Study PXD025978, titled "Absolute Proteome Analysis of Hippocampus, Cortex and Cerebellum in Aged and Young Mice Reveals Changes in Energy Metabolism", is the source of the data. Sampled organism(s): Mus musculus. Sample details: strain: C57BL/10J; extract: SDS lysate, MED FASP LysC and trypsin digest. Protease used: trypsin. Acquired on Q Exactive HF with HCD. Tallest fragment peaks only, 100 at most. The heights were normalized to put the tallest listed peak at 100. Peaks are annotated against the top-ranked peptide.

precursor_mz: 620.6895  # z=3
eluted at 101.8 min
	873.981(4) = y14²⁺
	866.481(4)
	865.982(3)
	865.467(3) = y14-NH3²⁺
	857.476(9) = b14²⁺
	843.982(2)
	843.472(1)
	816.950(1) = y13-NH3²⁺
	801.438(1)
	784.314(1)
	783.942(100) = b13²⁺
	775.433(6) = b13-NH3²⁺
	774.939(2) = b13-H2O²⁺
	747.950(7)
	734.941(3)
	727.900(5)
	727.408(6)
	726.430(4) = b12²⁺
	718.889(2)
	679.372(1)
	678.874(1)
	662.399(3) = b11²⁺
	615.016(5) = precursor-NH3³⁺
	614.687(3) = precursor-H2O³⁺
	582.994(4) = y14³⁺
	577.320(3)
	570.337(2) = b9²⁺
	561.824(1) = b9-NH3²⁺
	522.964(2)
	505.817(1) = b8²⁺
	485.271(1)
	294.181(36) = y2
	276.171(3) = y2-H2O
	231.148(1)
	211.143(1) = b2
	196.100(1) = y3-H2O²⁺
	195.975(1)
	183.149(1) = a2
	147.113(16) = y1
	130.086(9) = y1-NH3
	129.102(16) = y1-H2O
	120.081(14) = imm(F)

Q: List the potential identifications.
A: LPFQRLVREIAQDFK
Assignment confidence: confident, 99%